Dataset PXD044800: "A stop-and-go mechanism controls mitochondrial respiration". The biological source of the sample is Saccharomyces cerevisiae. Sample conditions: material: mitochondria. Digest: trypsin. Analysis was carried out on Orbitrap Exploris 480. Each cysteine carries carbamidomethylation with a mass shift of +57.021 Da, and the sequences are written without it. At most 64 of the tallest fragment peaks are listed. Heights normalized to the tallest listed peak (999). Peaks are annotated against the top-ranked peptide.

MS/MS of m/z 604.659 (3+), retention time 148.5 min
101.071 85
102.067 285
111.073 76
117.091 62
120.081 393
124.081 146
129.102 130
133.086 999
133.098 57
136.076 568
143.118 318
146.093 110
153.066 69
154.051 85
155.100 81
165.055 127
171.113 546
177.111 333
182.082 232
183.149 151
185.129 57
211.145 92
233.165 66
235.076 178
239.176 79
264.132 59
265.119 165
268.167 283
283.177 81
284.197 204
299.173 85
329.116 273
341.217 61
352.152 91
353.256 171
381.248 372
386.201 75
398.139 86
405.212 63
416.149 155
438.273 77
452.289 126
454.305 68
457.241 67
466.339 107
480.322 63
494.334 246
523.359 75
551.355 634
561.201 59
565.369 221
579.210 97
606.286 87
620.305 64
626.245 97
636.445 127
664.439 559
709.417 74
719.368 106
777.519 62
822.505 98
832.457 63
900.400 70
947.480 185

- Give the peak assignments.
  182.082  y1 +Y
329.116  y2 +M(+15.99)
416.149  y3 +S
579.210  y4 +Y
171.113  b2 +VA
284.197  b3 +L
381.248  b4 +P
494.334  b5 +I
551.355  b6 +G
664.439  b7 +I
777.519  b8 +I
265.119  y2-CH4SO
352.152  y3-CH4SO
398.139  y3-H2O
561.201  y4-H2O
143.118  a2
353.256  a4
466.339  a5
523.359  a6
636.445  a7
183.149  internal LP-CO
185.129  internal AL
211.145  internal LP
235.076  internal SM(+15.99)
268.167  internal PIG
299.173  internal GIQ
386.201  internal SGIQ
405.212  internal IQY
565.369  internal PIGIIA
101.071  Imm-Q
136.076  Imm-Y

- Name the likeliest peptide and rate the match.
  VALPIGIIASGIQYSM(+15.99)Y (confidence 0.99)

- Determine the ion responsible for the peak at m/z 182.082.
  The peak at m/z 182.082 is the ion y1, which here means the last residue (Y), charge 1+.